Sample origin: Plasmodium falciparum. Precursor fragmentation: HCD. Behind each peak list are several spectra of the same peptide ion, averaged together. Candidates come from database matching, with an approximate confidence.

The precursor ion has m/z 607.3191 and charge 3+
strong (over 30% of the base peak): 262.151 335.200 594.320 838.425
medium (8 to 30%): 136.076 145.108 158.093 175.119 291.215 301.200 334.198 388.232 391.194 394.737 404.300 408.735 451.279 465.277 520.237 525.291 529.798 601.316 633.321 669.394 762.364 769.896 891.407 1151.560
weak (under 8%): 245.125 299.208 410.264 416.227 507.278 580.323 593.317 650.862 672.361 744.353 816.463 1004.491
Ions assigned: 175.119 y1; 262.151 y2; 391.194 y3; 520.237 y4; 633.321 y5; 762.364 y6; 891.407 y7; 1004.491 y8; 1151.560 y9; 769.896 y11^2; 669.394 b3; 335.200 b3^2; 816.463 b4; 408.735 b4^2; 465.277 b5^2; 529.798 b6^2; 594.320 b7^2; 650.862 b8^2; 158.093 y1-17; 245.125 y2-17; 744.353 y6-18; 601.316 p-18^3; 388.232 internal K[+144.1021]D; 145.108 tag ion
Proposed sequence: [+144.1021]-HK[+144.1021]DFLEELEESR
Conf.: 0.99
Not ruled out: none found
Elemental formula: C74[13C]6H126N20[15N]2O26
Calculated mass: 1818.9356 Da
Explained intensity: 71%
Residues the ladder does not order: K2-D3